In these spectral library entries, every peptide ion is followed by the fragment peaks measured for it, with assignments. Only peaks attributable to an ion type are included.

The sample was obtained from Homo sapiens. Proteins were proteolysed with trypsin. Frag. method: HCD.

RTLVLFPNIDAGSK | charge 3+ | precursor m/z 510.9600
120.0806 [999] <imm F> / 129.1019 [155] <y1-H2O> / 130.0860 [122] <y1-NH3> /
147.1127 [178] <y1> / 212.1028 [142] <internal PN> / 291.1661 [61] <y3> /
362.2047 [121] <y4> / 371.2397 [80] <b3> / 401.2086 [92] <y8++> /
440.2164 [30] <internal PNID> / 442.3165 [77] <a4> / 470.3056 [330] <b4> /
477.2281 [138] <y5> / 555.3973 [256] <a5> / 583.3920 [739] <b5> /
590.3118 [152] <y6> / 702.4654 [261] <a6> / 704.3574 [243] <y7> /
730.4586 [434] <b6> / 784.3925 [48] <y8-NH3> / 801.4110 [576] <y8>
Conf.: 99%